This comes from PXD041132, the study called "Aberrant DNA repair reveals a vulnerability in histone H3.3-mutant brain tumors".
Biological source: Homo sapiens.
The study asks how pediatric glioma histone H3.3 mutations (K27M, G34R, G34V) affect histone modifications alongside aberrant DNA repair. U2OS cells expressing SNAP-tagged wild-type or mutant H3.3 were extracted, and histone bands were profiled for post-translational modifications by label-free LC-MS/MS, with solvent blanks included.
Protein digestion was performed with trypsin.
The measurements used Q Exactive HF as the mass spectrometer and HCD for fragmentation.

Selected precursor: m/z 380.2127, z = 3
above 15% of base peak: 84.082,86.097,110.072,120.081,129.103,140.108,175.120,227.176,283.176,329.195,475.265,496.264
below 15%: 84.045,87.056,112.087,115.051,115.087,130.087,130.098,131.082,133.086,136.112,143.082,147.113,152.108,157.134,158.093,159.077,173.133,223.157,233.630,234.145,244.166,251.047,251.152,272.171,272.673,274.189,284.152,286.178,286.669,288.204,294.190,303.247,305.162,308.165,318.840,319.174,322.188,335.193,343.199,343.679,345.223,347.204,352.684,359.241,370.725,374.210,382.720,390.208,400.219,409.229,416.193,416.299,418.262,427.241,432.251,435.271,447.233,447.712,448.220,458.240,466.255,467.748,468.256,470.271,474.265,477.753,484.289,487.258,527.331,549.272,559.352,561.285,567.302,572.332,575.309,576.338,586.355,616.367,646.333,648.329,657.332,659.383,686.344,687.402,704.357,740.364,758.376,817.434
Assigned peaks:
- y1, 175.12
- y2, 272.17
- y3, 329.20
- y4, 466.26
- y4++, 233.63
- y5, 567.30
- y5++, 284.15
- y6, 704.36
- y6++, 352.68
- y7, 817.43
- y7++, 409.23
- y8++, 477.75
- y8+++, 318.84
- b2, 322.19
- b3, 435.27
- b4, 572.33
- b4++, 286.67
- y1-NH3, 158.09
- y6-H2O, 686.34
- y6-H2O++, 343.68
- y7-H2O++, 400.22
- b2-NH3, 305.16
- a1, 157.13
- a2, 294.19
- precursor-H2O+++, 374.21
- imm(L/I), 86.10
- imm(H), 110.07
- imm(R-NH3), 112.09
What it could be:
  K(prop)HLHTHGPR | fairly high, 85%
  anything else | very low, 15%
Formula: C50H79N19O12; Explained intensity: 26%; Bond coverage: 8 of 8; From protein: Transcriptional repressor protein YY1 (YY1, P25490); Protein positions: 315-323; Measured neutral mass: 1137.616 Da